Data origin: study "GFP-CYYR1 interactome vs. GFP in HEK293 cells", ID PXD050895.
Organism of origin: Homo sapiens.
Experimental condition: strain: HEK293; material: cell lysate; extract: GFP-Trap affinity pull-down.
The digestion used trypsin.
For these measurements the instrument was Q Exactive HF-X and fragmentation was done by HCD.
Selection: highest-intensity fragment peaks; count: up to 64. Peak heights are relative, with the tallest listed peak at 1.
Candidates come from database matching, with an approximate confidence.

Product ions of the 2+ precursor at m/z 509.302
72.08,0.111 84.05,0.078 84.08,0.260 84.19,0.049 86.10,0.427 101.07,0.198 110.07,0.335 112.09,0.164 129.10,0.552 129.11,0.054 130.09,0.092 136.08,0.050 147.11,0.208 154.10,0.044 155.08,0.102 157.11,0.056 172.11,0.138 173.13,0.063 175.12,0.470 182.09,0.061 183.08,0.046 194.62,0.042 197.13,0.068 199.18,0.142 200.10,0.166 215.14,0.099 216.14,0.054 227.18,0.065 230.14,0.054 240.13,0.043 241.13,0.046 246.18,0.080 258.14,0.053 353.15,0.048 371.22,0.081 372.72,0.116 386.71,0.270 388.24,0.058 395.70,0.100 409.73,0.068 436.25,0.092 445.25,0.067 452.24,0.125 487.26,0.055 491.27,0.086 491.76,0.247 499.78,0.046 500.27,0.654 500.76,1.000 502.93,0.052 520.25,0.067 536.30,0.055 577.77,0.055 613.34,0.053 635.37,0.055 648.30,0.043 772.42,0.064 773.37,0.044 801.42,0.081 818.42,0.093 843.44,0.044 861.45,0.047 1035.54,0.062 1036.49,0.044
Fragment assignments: y1 (147.11); y2 (246.18); b4 (536.30); b5 (635.37); b6 (772.42); b6²⁺ (386.71); b7²⁺ (436.25); y1-H2O (129.10); y1-NH3 (130.09); a1 (129.11); Imm-V (72.08); Imm-E-H2O (84.05); Imm-K-NH3 (84.08); Imm-L/I (86.10); Imm-H (110.07); Imm-R-NH3 (112.09)
Best match: RIHEVHVK
Posterior probability: 95%
Modified residues: none; Chemical formula: C45H76N16O11; Theoretical neutral mass: 1016.5879 Da; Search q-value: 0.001; From protein: FAD-dependent oxidoreductase domain-containing protein 1 (FOXRED1, Q96CU9); Taxon: Homo sapiens; Precursor neutral mass: 1016.589 Da; Order not shown by the fragments: R1-E4